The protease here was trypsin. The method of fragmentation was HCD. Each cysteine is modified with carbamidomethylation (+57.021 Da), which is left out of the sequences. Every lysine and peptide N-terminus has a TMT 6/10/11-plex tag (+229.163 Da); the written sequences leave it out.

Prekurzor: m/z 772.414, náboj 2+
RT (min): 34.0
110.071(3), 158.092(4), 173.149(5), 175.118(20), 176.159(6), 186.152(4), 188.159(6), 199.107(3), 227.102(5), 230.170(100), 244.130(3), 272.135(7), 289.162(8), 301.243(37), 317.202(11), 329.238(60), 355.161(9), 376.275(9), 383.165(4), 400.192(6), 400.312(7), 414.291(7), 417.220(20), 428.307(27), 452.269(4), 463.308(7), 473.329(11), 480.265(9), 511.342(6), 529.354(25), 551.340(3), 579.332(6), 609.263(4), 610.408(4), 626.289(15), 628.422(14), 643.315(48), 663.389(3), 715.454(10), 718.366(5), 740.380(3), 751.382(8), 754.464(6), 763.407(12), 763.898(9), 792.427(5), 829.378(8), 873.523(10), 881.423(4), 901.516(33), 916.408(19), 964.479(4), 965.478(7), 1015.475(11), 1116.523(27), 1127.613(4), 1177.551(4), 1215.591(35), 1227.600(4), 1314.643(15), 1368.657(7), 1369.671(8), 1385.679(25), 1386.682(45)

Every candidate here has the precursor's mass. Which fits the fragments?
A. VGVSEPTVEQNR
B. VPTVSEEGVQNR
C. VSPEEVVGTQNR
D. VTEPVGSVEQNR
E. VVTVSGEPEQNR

E - VVTVSGEPEQNR. Matched ions (b and y): 6 for A, 6 for B, 6 for C, 6 for D and 16 for E.

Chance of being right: 99%
Marked peaks:
* 175.118 = y1 +R
* 289.162 = y2 +N
* 417.220 = y3 +Q
* 643.315 = y5 +PE
* 829.378 = y7 +GE
* 916.408 = y8 +S
* 1015.475 = y9 +V
* 1116.523 = y10 +T
* 1215.591 = y11 +V
* 329.238 = b1 +V
* 428.307 = b2 +V
* 529.354 = b3 +T
* 628.422 = b4 +V
* 715.454 = b5 +S
* 901.516 = b7 +GE
* 1127.613 = b9 +PE
* 158.092 = y1-NH3
* 272.135 = y2-NH3
* 400.192 = y3-NH3
* 626.289 = y5-NH3
* 511.342 = b3-H2O
* 610.408 = b4-H2O
* 754.464 = b6-H2O
* 301.243 = a1
* 400.312 = a2
* 873.523 = a7
* 763.407 = prec-H2O 2+
* 763.898 = prec-NH3 2+
* 199.107 = EP-CO internal
* 227.102 = EP internal
* 244.130 = VSG internal
* 355.161 = PEQ internal
* 230.170 = intact tag